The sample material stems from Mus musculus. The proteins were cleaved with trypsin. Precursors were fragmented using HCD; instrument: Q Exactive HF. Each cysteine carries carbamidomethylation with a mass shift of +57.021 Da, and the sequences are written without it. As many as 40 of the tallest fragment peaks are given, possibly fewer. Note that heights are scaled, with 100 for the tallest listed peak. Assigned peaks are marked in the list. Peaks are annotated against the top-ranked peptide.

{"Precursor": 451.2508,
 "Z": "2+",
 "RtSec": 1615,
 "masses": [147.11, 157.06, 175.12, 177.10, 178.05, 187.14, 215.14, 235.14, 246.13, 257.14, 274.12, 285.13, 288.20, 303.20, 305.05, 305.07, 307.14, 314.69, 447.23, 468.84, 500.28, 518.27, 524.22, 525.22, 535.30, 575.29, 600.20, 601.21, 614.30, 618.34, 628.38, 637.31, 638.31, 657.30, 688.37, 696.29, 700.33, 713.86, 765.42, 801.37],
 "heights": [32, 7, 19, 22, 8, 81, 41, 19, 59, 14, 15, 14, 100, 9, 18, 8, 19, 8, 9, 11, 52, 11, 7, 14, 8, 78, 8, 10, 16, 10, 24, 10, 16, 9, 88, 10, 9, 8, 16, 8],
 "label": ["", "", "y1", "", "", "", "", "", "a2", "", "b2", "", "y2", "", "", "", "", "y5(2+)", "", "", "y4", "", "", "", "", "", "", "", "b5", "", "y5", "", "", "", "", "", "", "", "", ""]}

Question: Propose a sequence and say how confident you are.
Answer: CLKPDLR - 90%

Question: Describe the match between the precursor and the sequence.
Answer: The expected m/z is 451.2498, making the error +2.1 ppm.

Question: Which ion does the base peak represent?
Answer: At m/z 288.20 the ion is y2, which denotes the last 2 residues (LR), charge 1+.

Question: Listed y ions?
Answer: y1, y2, y4 and y5.

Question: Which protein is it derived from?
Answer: Coagulation factor XIII B chain (F13b, Q07968), residues 92 to 98.